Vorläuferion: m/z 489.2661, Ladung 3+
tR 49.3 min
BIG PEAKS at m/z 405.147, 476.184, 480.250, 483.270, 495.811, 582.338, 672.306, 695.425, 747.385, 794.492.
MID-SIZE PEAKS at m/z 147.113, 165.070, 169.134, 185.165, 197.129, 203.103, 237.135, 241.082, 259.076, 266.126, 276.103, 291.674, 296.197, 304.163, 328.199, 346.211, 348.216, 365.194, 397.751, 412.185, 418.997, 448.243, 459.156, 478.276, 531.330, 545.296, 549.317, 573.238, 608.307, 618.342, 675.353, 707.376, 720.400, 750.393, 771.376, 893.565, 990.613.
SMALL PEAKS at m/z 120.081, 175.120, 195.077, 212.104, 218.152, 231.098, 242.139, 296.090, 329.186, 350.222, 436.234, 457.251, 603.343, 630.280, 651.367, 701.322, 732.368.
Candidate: M[Oxidation]QEAPVVIVHQAK (0.99)
Modified residues: oxidation on M1
Calculated monoisotopic mass: 1464.7759 Da
Error: +0.4 ppm
Explained intensity: 70%
Bonds covered: 11 of 12
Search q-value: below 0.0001
Protein's organism: Caenorhabditis elegans
Neutral mass: 1464.776 Da
Ion assignments:
147.113: y1
169.134: PV-28 internal
197.129: PV internal
212.104: b2-64
218.152: y2
237.135: VH internal
242.139: y4(2+)
259.076: b2-17
266.126: HQ internal
276.103: b2
291.674: y5(2+)
296.197: PVV internal
328.199: y3-18
329.186: y3-17
346.211: y3
348.216: y6(2+)
350.222: IVH internal
365.194: VHQ internal
397.751: y7(2+)
405.147: b3
412.185: b4-64
436.234: VHQA internal
459.156: b4-17
476.184: b4
483.270: y4
495.811: y9(2+)
531.330: y10(2+)
573.238: b5
582.338: y5
608.307: b6-64
651.367: y12-17(2+)
672.306: b6
695.425: y6
707.376: b7-64
771.376: b7
794.492: y7
893.565: y8
990.613: y9

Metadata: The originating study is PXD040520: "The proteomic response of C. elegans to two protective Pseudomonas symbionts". The biological source of the sample is Caenorhabditis elegans. Sample conditions: material: whole body; genotype: wild type; treatment: Escherichia coli OP50 (control); time: 12 h post L4 (young adult); medium: peptone-free medium plates. The protein sample was treated with trypsin for digestion. MS2 spectra: HCD, acquired on Orbitrap Fusion Lumos.